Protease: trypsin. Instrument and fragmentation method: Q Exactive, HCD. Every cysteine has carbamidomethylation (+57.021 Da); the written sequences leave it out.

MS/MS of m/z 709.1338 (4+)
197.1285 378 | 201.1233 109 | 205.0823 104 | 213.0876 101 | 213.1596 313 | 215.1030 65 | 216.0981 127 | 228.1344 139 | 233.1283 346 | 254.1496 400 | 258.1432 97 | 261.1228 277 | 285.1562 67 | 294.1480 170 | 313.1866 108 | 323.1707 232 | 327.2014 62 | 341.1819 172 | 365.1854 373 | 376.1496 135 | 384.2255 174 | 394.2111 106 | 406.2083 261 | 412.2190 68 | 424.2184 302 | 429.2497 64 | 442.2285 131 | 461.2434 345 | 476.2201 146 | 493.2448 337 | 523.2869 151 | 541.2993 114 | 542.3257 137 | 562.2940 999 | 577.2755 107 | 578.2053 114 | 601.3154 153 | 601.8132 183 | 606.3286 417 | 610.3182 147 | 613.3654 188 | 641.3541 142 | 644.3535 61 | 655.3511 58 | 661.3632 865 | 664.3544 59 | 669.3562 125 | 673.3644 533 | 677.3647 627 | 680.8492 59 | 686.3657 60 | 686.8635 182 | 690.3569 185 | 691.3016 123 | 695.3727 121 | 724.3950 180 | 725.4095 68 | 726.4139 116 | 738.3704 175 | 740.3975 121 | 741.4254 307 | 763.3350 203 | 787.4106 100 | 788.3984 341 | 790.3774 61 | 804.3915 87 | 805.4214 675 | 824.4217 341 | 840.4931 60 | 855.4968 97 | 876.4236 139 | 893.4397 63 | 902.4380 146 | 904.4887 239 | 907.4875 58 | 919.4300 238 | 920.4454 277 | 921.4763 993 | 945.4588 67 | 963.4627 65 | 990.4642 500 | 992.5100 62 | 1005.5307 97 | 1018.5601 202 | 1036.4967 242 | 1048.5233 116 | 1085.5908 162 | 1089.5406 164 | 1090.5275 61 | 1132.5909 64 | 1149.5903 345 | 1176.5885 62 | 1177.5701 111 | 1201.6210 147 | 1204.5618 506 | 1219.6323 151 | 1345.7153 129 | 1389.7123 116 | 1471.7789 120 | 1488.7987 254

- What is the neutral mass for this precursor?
  2832.506 Da = 4 × (m/z − 1.00728).

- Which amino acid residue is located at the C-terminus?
  K (lysine).

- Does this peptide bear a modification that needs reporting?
  Yep: oxidation on M26.

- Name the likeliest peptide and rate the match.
  VLNGLKETYNSLGVPVGSTVQAIQAM(+15.99)K
P(correct): 0.99

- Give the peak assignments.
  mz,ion
213.16,b2
254.15,int GVP
258.14,int SLG
285.16,int LNG
294.15,y2
313.19,int QAI
327.20,b3
341.18,int PVGS
365.19,y3
384.23,b4
442.23,int PVGST
476.22,y4-NH3
493.24,y4
541.30,int PVGSTV
542.33,y5-CH4SO
601.32,b11-H2O++
601.81,b11-NH3++
606.33,y5
610.32,b11++
613.37,y6-CH4SO
664.35,y13-H2O++
673.36,y13++
677.36,y6
686.37,b13-H2O++
686.86,b13-NH3++
695.37,b13++
741.43,y7-CH4SO
788.40,y7-NH3
805.42,y7
840.49,y8-CH4SO
855.50,b8
904.49,y8
1005.53,y9
1018.56,b9
1085.59,y11-CH4SO
1132.59,b10
1149.59,y11
1201.62,b11-H2O
1219.63,b11
1345.72,y13
1471.78,b14-NH3
1488.80,b14

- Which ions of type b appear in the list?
  b2, b3, b4, b8, b9, b10, b11, b13 and b14.

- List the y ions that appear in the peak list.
  y2, y3, y4, y5, y6, y7, y8, y9, y11 and y13.